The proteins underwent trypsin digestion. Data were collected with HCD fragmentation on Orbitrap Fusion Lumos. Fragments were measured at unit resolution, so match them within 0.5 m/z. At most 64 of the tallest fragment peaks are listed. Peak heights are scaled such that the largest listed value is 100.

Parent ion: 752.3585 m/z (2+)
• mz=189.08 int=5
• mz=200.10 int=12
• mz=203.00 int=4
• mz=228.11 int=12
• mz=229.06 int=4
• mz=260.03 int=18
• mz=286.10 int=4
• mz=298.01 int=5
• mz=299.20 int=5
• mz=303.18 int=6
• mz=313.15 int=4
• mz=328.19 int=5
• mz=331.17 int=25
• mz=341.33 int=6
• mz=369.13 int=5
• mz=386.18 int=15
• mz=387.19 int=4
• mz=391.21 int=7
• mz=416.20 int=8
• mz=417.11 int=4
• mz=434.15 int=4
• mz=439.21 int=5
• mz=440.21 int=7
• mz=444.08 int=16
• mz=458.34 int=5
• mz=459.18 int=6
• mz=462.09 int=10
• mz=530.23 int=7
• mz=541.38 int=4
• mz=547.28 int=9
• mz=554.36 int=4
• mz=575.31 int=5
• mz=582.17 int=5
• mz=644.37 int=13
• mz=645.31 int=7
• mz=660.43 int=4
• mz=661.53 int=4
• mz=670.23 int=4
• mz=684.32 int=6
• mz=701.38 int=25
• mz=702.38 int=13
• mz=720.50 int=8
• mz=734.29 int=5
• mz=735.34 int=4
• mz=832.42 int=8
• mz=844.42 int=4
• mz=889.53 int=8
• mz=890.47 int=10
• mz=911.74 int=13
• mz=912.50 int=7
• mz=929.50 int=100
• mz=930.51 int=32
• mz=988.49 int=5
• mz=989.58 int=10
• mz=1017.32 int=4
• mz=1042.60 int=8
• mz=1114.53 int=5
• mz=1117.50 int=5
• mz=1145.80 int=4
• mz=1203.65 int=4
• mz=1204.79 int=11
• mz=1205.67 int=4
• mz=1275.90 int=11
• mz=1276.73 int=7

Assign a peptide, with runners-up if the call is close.
MGAMAIPMGPGNTQK (prob. 99%)

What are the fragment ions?
189.08: b2, 260.03: b3, 391.21: b4, 434.15: a5, 444.08: b5-H2O, 462.09: b5, 530.23: y5-NH3, 547.28: y5, 575.31: b6, 644.37: y6, 645.31: y6 13C, 684.32: y7-NH3, 701.38: y7, 702.38: y7 13C, 929.50: y9, 930.51: y9 13C, 1042.60: y10

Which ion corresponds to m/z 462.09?
The signal at m/z 462.09 corresponds to b5, namely the first 5 residues (MGAMA), charge 1+.

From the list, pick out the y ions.
y5, y6, y7, y9 and y10.

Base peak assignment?
The ion observed at m/z 929.50 is y9. It represents the last 9 residues (PMGPGNTQK), charge 1+.